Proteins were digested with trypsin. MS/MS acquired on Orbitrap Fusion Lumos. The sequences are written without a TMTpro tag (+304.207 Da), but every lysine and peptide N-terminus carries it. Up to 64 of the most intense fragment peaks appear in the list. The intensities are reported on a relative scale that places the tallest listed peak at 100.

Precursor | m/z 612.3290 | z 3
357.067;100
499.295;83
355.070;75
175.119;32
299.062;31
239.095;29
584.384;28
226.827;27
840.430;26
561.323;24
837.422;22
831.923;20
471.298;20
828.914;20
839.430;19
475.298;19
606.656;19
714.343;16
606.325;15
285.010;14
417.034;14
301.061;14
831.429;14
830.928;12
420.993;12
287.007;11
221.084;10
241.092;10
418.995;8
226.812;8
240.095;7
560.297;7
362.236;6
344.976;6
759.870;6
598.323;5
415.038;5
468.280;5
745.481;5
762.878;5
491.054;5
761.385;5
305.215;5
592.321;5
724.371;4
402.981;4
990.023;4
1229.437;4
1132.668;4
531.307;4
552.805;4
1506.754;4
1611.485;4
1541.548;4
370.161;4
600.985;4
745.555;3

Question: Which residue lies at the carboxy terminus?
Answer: Arginine (R)

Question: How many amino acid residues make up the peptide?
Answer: Residues: 10.

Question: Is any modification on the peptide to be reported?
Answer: None.

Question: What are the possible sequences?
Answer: YMDGDKEGRR 95%

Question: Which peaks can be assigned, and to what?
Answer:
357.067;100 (n/a)
499.295;83 (n/a)
355.070;75 (n/a)
175.119;32 (y1)
299.062;31 (n/a)
239.095;29 (n/a)
584.384;28 (n/a)
226.827;27 (n/a)
840.430;26 (n/a)
561.323;24 (y7^2+)
837.422;22 (n/a)
831.923;20 (n/a)
471.298;20 (n/a)
828.914;20 (n/a)
839.430;19 (n/a)
475.298;19 (y5^2+)
606.656;19 (parent-17^3+)
714.343;16 (b3)
606.325;15 (parent-18^3+)
285.010;14 (n/a)
417.034;14 (n/a)
301.061;14 (n/a)
831.429;14 (b9^2+ iso1)
830.928;12 (b9^2+)
420.993;12 (n/a)
287.007;11 (n/a)
221.084;10 (n/a)
241.092;10 (n/a)
418.995;8 (n/a)
226.812;8 (n/a)
240.095;7 (n/a)
560.297;7 (n/a)
362.236;6 (n/a)
344.976;6 (n/a)
759.870;6 (n/a)
598.323;5 (n/a)
415.038;5 (n/a)
468.280;5 (b1)
745.481;5 (n/a)
762.878;5 (n/a)
491.054;5 (n/a)
761.385;5 (n/a)
305.215;5 (whole tag)
592.321;5 (n/a)
724.371;4 (b7^2+)
402.981;4 (n/a)
990.023;4 (n/a)
1229.437;4 (n/a)
1132.668;4 (n/a)
531.307;4 (n/a)
552.805;4 (y7-17^2+)
1506.754;4 (n/a)
1611.485;4 (n/a)
1541.548;4 (n/a)
370.161;4 (n/a)
600.985;4 (n/a)
745.555;3 (n/a)

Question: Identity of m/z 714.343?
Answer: m/z 714.343 represents b3, namely the first 3 residues (YMD), charge 1+.